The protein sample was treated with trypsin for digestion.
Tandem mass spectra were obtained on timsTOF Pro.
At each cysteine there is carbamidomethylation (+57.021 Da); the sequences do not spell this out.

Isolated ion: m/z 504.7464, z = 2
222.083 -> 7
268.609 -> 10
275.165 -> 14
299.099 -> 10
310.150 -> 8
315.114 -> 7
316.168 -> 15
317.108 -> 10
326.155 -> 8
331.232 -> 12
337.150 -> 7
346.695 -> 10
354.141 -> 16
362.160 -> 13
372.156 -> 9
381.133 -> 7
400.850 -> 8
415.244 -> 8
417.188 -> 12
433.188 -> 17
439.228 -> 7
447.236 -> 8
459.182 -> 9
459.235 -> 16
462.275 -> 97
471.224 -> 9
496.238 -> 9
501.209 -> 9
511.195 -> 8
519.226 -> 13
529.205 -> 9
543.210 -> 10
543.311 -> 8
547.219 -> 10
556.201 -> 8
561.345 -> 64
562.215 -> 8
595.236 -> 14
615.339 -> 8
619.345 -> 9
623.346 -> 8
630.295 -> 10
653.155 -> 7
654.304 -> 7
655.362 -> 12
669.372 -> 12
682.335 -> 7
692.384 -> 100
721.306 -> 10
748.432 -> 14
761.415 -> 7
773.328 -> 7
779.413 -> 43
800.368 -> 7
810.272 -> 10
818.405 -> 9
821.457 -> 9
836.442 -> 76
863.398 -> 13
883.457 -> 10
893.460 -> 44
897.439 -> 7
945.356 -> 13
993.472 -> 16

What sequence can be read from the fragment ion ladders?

Precursor m/z 504.7464, charge 2+, neutral mass 1007.478 Da.

From a start of water plus a proton (19.018), the y ions read from the C-terminal end:
y 331.232: +312.214 = a gap consistent with R + R
y 462.275: +131.043 = M
y 561.345: +99.070 = V
y 692.384: +131.039 = M
y 779.413: +87.029 = S
y 836.442: +57.029 = G
y 893.460: +57.018 = G
From the final y ion to the whole peptide (MH+): 115.03 = a gap consistent with D

b ladder, read from the N-terminal end, beginning with a proton (1.007):
b 317.108: +316.101 = an unassigned stretch
b 547.219: +230.111 = perhaps M + V (order unknown)

Combined: [115.03]GGSMVM[312.214]. These steps give only the mass of each gap.

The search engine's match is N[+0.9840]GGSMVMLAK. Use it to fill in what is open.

N[+0.9840] accounts for the 115.03 gap (calc. 115.027).
LAK accounts for the 312.214 gap (calc. 312.216).
Calculated mass 1007.478 Da; observed 1007.478 Da.

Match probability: 99%
Interpreted peaks: 299.10 b4-H2O | 316.17 int(MLA) | 317.11 b4 | 331.23 y3 | 346.70 y6²⁺ | 362.16 int(MVM) | 447.24 y9²⁺ | 462.28 y4 | 496.24 prec-NH3²⁺ | 519.23 a6 | 529.21 b6-H2O | 547.22 b6 | 561.35 y5 | 692.38 y6 | 761.42 y7-H2O | 773.33 b8-H2O | 779.41 y7 | 836.44 y8 | 893.46 y9